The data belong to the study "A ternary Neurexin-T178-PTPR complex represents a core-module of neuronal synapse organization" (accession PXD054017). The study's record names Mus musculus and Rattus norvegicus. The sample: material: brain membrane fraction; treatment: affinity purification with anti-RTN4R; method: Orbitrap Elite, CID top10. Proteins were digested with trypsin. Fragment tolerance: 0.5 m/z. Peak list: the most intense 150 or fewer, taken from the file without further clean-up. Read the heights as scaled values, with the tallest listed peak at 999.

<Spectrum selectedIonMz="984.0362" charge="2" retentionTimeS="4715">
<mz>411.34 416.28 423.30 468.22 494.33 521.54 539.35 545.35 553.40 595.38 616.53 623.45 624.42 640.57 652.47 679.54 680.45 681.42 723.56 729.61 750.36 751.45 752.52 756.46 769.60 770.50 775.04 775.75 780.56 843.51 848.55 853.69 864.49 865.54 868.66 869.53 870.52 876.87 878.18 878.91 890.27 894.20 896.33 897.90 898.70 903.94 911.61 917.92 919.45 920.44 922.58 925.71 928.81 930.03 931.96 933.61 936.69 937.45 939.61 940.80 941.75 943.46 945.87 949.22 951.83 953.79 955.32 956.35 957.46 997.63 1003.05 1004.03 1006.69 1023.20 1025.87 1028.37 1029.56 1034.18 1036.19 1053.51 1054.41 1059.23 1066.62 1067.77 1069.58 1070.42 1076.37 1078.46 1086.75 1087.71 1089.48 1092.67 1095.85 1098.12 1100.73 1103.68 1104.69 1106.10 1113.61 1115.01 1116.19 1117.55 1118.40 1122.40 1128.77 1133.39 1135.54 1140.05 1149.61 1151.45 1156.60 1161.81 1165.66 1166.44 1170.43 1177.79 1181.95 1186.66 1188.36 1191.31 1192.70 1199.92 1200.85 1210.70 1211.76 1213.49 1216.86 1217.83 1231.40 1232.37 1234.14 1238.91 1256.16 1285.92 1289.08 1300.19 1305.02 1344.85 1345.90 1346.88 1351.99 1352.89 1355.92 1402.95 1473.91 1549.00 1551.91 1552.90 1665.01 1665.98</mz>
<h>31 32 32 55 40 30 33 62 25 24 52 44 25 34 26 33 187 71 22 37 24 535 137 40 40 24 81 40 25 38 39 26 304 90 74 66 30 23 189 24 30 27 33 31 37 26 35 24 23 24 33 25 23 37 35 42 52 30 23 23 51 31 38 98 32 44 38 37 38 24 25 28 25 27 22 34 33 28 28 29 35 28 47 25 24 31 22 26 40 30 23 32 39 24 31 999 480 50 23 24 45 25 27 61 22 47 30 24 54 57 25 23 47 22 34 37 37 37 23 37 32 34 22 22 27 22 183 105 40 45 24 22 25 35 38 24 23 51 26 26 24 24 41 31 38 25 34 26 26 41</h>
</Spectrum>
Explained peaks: 416.28 -> y3 +LQR, 545.35 -> y4 +E, 729.61 -> y6 +LA, 843.51 -> y7 +N, 1006.69 -> y8 +Y, 1103.68 -> y9 +P, 1216.86 -> y10 +L, 1344.85 -> y12 +GA, 1473.91 -> y13 +E, 878.18 -> y16++ +PLA, 423.30 -> b4, 494.33 -> b5 +A, 623.45 -> b6 +E, 680.45 -> b7 +G, 751.45 -> b8 +A, 864.49 -> b9 +L, 1551.91 -> b15, 1665.01 -> b16 +L, 595.38 -> a6, 652.47 -> a7, 681.42 -> b7 isotope, 752.52 -> b8 isotope, 865.54 -> b9 isotope, 1104.69 -> y9 isotope, 1217.83 -> y10 isotope, 1345.90 -> y12 isotope, 1552.90 -> b15 isotope
Shortlist:
  (fo)-IAPLAEGALPYNLAELQR (highly likely, 90%)
Chemical formula: C89H143N23O27
Mass error: +2.8 ppm